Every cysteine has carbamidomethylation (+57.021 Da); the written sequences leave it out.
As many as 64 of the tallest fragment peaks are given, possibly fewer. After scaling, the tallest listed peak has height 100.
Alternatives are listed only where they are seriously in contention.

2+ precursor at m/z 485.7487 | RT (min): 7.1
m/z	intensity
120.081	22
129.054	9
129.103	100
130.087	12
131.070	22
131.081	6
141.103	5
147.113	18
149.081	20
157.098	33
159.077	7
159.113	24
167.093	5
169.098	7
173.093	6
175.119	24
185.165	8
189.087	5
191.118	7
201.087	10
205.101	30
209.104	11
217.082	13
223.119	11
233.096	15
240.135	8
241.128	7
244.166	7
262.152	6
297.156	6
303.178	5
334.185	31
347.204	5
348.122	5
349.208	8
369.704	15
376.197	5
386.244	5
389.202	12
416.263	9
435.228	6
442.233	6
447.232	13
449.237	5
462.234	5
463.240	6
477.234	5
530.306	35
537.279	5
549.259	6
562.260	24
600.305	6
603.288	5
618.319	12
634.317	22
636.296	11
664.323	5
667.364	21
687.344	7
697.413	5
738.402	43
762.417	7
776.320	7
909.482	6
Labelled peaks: y6 at 738.402 | y4 at 530.306 | y5++ at 334.185 | a2 at 205.101 | y1 at 175.119 | y5 at 667.364 | y6++ at 369.704 | b2 at 233.096 | y3 at 416.263 | y7++ at 435.228 | y2 at 303.178 | prec-NH3++ at 477.234
Proposed sequence: TMAHNLQR
Probability: 99%
PTMs: none | Calculated mass: 969.4814 Da | Precursor error: +1.5 ppm | Matched intensity: 29% | Backbone bonds with an ion: 7 of 7 | Protein: Coiled-coil domain containing 170 (Ccdc170, D3YXL0) | Position in protein: 484-491

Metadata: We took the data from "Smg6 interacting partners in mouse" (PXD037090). Source species: Mus musculus. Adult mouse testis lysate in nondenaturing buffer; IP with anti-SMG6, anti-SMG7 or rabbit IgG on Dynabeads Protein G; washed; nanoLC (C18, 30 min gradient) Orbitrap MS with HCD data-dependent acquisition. Sample details: material: testis lysate; treatment: immunoprecipitation with anti-SMG7. Proteolytic enzyme: trypsin. Note that the data were acquired on LTQ Orbitrap Elite with HCD fragmentation.